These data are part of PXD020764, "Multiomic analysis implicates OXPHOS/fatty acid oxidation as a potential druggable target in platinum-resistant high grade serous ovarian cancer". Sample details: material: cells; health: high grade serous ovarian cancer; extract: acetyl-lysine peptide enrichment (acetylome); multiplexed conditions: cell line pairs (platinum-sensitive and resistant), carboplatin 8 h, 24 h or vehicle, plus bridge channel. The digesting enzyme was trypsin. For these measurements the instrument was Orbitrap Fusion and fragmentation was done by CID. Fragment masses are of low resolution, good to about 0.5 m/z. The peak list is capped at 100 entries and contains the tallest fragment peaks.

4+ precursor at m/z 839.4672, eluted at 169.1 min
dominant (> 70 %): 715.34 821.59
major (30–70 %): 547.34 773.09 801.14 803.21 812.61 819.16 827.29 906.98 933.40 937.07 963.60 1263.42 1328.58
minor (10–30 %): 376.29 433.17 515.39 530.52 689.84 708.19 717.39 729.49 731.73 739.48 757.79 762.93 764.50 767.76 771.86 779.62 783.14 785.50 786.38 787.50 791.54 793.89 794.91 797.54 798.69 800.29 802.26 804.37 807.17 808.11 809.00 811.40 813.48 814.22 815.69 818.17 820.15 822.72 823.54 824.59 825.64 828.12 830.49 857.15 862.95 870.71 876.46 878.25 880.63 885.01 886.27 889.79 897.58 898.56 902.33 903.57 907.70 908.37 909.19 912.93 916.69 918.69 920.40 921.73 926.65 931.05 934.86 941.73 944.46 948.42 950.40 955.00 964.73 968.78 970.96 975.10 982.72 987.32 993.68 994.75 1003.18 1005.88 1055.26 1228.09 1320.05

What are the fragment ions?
[(376.29, "y1 +K[+229.1629]"), (433.17, "y2 +G"), (547.34, "y3 +N"), (717.39, "y4 +K[+42.0106]"), (830.49, "y5 +L"), (906.98, "y15²⁺"), (963.60, "y16²⁺ +L"), (515.39, "b3 +[+229.1629]-GVE"), (729.49, "b5 +IT"), (786.38, "b6 +G"), (933.40, "b7 +F"), (921.73, "b16²⁺"), (970.96, "b17²⁺ +V"), (1263.42, "b23²⁺"), (937.07, "b25³⁺ +LK[+42.0106]"), (812.61, "y5-H2O"), (857.15, "b15²⁺ or y22³⁺"), (813.48, "y5-H2O M+1")]

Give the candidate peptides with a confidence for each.
  [+229.1629]-GVEITGFPEAQALGLEVFHAGTALK[+42.0106]NGK[+229.1629]	99%

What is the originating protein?
Trifunctional purine biosynthetic protein adenosine-3 (GART, P22102), residues 351 to 378.